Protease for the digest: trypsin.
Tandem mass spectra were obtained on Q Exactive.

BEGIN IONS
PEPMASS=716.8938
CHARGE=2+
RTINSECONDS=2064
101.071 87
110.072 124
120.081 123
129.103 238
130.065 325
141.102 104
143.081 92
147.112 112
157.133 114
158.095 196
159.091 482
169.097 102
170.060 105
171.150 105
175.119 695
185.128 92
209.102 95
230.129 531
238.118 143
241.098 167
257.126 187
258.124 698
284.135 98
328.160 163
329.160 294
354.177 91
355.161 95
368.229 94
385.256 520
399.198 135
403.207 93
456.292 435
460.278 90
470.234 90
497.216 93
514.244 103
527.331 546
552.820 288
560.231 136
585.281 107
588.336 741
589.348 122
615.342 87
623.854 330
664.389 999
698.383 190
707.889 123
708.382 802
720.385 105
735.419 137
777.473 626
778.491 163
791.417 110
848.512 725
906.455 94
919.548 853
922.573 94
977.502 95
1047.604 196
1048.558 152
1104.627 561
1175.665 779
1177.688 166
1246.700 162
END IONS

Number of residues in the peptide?
Residue count: 14.

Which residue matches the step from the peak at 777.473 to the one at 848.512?
Observed 71.039, residue mass 71.037, matched to alanine (A).

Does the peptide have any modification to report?
Negative.

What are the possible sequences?
WAAGQAALHAAPLR
Match confidence: firm, 99%

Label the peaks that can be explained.
y6 664.389; y9 919.548; parent-NH3++ 708.382; y12 1175.665; y12++ 588.336; y8 848.512; b2 258.124; y1 175.119; y7 777.473; y11 1104.627; y5 527.331; a2 230.129; y3 385.256; imm. W 159.091; y4 456.292; y13++ 623.854; b3 329.160; y11++ 552.820; y10 1047.604; y1-NH3 158.095; int(AGQ) 257.126; int(AAGQ) 328.160; y13 1246.700; imm. H 110.072; parent-H2O++ 707.889; int(AL-CO) 157.133; b6 585.281; int(AP-CO) 141.102; b5 514.244; int(AP) 169.097; int(HA) 209.102; b10 977.502; y3-NH3 368.229; b9 906.455; b5-NH3 497.216; int(AA) 143.081; int(AL) 185.128; y9++ 460.278; imm. Q 101.071; y13-NH3++ 615.342

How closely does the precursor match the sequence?
Referenced to the computed m/z of 716.8940, the error is -0.3 ppm.

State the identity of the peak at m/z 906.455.
The signal at m/z 906.455 corresponds to b9, namely the first 9 residues (WAAGQAALH), charge 1+.

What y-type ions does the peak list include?
y1, y3, y4, y5, y6, y7, y8, y9, y10, y11, y12 and y13.